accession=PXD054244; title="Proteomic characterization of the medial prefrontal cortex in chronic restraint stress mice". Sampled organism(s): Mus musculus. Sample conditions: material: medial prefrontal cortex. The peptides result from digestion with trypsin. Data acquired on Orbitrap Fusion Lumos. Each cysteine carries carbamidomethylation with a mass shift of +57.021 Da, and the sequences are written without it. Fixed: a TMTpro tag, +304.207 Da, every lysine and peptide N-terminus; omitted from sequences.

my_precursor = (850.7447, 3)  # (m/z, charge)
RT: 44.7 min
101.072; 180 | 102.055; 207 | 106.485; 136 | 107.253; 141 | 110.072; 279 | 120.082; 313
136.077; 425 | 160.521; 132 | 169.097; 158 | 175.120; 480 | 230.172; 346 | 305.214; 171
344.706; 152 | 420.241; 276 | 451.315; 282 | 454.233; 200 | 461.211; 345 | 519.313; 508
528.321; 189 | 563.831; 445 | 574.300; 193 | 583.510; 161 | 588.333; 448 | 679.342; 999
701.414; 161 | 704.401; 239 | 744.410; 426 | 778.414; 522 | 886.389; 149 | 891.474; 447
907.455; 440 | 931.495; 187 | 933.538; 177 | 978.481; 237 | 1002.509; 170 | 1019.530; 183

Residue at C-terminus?
Arginine, written R.

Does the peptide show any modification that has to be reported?
Negative.

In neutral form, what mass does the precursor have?
The m/z less the proton mass (1.00728), all multiplied by 3, is 2549.212 Da.

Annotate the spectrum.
[(175.120, "y1"), (461.211, "y4"), (574.300, "y5"), (744.410, "y7"), (891.474, "y8"), (1019.530, "y9"), (420.241, "b1"), (519.313, "b2"), (679.342, "b3"), (778.414, "b4"), (907.455, "b5"), (978.481, "b6"), (1002.509, "y9-NH3"), (101.072, "imm(Q)"), (102.055, "imm(E)"), (120.082, "imm(F)"), (136.077, "imm(Y)"), (305.214, "cleaved tag")]

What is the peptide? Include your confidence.
DVCVEASESSYQFGIIGNDR
Chance of being right: 99%

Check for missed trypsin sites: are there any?
Count: 0.

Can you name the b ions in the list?
b1, b2, b3, b4, b5 and b6.

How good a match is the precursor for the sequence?
The calculated m/z comes out at 850.7416, for an error of +3.7 ppm.

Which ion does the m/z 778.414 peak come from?
Identity of m/z 778.414: b4 - the first 4 residues (DVCV), charge 1+.